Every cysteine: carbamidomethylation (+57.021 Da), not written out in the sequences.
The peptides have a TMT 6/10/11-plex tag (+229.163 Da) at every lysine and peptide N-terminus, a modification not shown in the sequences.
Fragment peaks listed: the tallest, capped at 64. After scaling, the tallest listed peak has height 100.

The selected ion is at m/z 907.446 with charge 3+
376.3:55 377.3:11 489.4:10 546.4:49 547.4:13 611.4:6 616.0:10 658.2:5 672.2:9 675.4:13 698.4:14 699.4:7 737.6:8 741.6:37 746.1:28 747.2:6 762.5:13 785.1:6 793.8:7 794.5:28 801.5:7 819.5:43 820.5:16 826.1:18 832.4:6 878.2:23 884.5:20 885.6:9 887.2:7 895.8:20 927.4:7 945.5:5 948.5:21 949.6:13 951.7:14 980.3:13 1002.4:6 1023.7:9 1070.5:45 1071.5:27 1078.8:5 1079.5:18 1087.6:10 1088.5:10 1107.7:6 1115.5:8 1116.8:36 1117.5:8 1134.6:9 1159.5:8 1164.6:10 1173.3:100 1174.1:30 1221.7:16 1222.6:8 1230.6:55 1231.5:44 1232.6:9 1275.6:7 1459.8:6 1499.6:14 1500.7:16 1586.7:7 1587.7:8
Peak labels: 376.3: y1, 489.4: y2, 546.4: y3, 675.4: y4, 762.5: y5, 819.5: y6, 948.5: y7, 1134.6: y8, 1221.7: y9, 611.4: y9++, 746.1: y12++, 826.1: y13++, 698.4: b4, 884.5: b5, 1070.5: b6, 1230.6: b7, 616.0: b7++, 1499.6: b10, 1586.7: b11, 793.8: b11++, 887.2: b12++, 951.7: b13++, 980.3: b14++, 1023.7: b15++, 1116.8: b17++, 1173.3: b18++, 801.5: y6-H2O, 1275.6: y10-NH3, 741.6: b10-H2O++, 785.1: b11-H2O++, 878.2: b12-H2O++, 1107.7: b17-H2O++, 547.4: y3 isotope, 699.4: b4 isotope, 820.5: y6 isotope, 885.6: b5 isotope, 949.6: y7 isotope, 1071.5: b6 isotope, 1222.6: y9 isotope, 1231.5: b7 isotope, 1500.7: b10 isotope, 1587.7: b11 isotope
Sequences that fit: {"FTGYWWCPTASWEGSEGLK": "secure"}
Molecular formula: C122[13C]8H180N26[15N]2O34S | Intensity explained: 79% | Cleavages seen: 13 of 18 | Protein: Dipeptidyl peptidase 9 (DPP9, Q86TI2) | Position in protein: 253-271 | Neutral mass: 2719.316 Da | Order not fixed by the main ion series: F1-Y4, P8-A10

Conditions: Sampled organism(s): Homo sapiens. Sample conditions: fraction: 5. The protease used was trypsin. Run on Orbitrap Fusion Lumos, fragmented with CID. MS2 resolution: low (0.5 m/z tolerance).